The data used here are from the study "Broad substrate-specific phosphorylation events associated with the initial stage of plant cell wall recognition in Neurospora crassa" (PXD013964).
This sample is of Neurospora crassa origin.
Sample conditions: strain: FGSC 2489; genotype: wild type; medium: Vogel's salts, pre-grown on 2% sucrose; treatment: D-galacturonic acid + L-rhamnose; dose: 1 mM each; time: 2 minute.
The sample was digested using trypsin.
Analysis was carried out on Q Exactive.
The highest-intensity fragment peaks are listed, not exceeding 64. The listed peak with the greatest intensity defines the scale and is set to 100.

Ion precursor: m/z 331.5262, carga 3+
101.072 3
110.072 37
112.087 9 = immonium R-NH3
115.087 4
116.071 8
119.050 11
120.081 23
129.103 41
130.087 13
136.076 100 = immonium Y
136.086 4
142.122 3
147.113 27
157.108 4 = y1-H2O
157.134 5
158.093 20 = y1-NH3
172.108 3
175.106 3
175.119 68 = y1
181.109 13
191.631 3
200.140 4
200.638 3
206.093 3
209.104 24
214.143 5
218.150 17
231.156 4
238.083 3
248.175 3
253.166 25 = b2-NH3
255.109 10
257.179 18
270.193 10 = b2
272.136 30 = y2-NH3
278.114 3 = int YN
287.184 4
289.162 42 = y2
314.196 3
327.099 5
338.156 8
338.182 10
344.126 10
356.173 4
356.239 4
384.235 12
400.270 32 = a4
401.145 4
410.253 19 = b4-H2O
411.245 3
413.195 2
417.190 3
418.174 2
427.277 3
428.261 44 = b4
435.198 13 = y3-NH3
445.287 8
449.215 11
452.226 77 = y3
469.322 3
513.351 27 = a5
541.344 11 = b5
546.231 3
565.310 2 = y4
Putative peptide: LRGTIYNR
P(correct): 0.99
Precursor error: +0.5 ppm
Bonds covered: 5 of 7
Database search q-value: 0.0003
Protein match: Small ribosomal subunit protein uS11 (rps-0, Q01291)
Position in protein: 187-194
Neutral mass: 991.557 Da
Residues whose order the peaks leave open: L1-R2, G3-T4